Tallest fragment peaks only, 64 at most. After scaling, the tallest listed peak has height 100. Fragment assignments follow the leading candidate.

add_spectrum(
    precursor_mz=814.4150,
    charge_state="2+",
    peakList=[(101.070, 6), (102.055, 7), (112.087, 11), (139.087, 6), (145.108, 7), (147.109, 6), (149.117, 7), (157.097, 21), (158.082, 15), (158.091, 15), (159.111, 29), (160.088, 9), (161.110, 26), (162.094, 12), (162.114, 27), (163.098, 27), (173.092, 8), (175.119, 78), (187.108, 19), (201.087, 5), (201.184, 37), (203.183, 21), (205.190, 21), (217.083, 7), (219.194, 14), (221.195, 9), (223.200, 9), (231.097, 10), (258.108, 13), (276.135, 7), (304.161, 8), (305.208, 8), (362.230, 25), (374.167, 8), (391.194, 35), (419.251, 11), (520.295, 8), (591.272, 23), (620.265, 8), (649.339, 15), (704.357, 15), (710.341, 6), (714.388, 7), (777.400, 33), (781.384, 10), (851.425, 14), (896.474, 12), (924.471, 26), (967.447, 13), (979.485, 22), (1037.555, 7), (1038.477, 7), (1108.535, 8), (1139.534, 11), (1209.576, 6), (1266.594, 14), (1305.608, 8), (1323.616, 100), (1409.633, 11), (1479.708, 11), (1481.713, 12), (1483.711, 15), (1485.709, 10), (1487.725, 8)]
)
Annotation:
ion	m/z
y1+	175.119
y2+	304.161
y3+	391.194
y5+	591.272
y6+	704.357
y7+	851.425
y8+	979.485
y9+	1108.535
y10+	1209.576
y11+	1266.594
b1+	362.230
b2+	419.251
b3+	520.295
b4+	649.339
b5+	777.400
b6+	924.471
b7+	1037.555
y1-NH3+	158.091
y3-NH3+	374.167
a6+	896.474
immonium Q	101.070
immonium E	102.055
immonium R-NH3	112.087
What it could be:
- [iTRAQ8plex]-GGTEQFIAESER - 0.99
PTMs: an iTRAQ 8-plex tag on the N-terminus; Elemental formula: C62[13C]7H110N19[15N]O25; Mass error: -0.1 ppm; Cleavages seen: 10 of 11; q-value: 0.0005; Source protein: T-complex protein 1 subunit eta (PHATRDRAFT_37131, B7G279); Residues: 375-386; Residues whose order the peaks leave open: A8-E9

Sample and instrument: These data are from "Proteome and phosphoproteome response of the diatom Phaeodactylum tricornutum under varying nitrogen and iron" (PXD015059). This sample is of Phaeodactylum tricornutum origin. Enzyme used for proteolysis: trypsin. Instrument = LTQ Orbitrap Velos.